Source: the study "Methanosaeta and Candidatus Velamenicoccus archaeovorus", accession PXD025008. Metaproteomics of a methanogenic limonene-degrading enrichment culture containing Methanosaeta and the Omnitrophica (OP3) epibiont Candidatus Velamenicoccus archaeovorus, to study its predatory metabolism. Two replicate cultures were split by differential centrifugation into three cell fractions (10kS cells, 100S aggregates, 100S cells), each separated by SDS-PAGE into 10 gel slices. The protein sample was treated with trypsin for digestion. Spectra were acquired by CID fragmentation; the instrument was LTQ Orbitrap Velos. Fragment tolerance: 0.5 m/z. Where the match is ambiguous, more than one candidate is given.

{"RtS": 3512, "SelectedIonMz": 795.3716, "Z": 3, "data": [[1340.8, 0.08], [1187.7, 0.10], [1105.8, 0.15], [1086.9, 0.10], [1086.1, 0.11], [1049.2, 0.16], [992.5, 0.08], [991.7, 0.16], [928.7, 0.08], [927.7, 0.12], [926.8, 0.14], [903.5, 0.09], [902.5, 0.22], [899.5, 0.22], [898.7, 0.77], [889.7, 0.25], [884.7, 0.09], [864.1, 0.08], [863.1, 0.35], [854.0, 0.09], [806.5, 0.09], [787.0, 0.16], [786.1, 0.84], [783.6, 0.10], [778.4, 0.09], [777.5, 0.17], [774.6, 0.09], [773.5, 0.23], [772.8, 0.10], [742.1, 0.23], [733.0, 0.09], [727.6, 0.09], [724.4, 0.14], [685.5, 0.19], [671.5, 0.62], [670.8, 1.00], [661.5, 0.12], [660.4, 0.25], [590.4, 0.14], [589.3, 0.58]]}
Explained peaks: 589.3 = y5 | 660.4 = y6 | 773.5 = y7 | 902.5 = y8 | 1187.7 = y11 | 685.5 = b14++ | 742.1 = b15++ | 806.5 = b16++ | 863.1 = b17++ | 898.7 = b18++ | 926.8 = b19++ | 991.7 = b20++ | 1049.2 = b21++ | 1105.8 = b22++ | 733.0 = b15-H2O++ | 854.0 = b17-H2O++ | 889.7 = b18-H2O++ | 590.4 = y5 isotope | 661.5 = y6 isotope | 774.6 = y7 isotope | 903.5 = y8 isotope
Ranked matches:
#1 M[Oxidation]AHEDGIGVGDVGDIEIAGEDIR (99%)
PTMs: oxidation on M1
Elemental formula: C98H158N28O39S
Monoisotopic mass: 2383.0962 Da
Matched intensity: 51%
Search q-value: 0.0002
Precursor neutral mass: 2383.093 Da
Residues the ladder does not order: M1-V12, G13-D14